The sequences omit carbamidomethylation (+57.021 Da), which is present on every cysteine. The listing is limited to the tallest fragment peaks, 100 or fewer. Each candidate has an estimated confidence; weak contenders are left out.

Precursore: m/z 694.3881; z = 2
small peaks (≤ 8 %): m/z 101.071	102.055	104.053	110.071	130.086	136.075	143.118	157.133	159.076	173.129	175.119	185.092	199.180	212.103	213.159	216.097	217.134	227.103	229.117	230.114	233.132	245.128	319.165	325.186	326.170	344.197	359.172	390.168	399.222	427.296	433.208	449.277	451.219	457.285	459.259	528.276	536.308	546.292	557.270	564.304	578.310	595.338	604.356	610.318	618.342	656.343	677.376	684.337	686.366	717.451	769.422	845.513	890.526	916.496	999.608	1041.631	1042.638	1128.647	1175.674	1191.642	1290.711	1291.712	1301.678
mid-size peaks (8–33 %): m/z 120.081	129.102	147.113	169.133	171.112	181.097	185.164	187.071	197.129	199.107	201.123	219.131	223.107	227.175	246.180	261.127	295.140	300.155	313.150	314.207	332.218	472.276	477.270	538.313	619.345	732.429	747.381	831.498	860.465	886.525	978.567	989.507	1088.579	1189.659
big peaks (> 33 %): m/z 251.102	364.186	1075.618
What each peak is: 102.055 -> imm E; 120.081 -> imm F; 129.102 -> y1-H2O; 130.086 -> y1-NH3; 147.113 -> y1; 171.112 -> a2; 181.097 -> b2-H2O; 199.107 -> b2; 246.180 -> y2; 295.140 -> b3-H2O; 313.150 -> b3; 326.170 -> int(PEV); 344.197 -> int(PFV); 359.172 -> int(NPF); 472.276 -> y4; 538.313 -> y9²⁺; 557.270 -> b5; 595.338 -> y10²⁺; 619.345 -> y5; 656.343 -> b6; 732.429 -> y6; 769.422 -> b7; 831.498 -> y7; 916.496 -> b8; 978.567 -> y8; 1075.618 -> y9; 1189.659 -> y10; 1290.711 -> y11; 1291.712 -> y11 13C
Match: PTNPFVIFPEVK
Match probability: 0.99
Runners-up: none close
PTMs: none
Chemical formula: C68H102N14O17
Theoretical neutral mass: 1386.7547 Da
Precursor error: +5.0 ppm
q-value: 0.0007
Neutral mass: 1386.762 Da
Termini: one end was not made by the enzyme
Residues whose order the peaks leave open: P9-E10

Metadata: The digest was prepared with trypsin. Spectra were recorded on Orbitrap Exploris 480 using HCD fragmentation.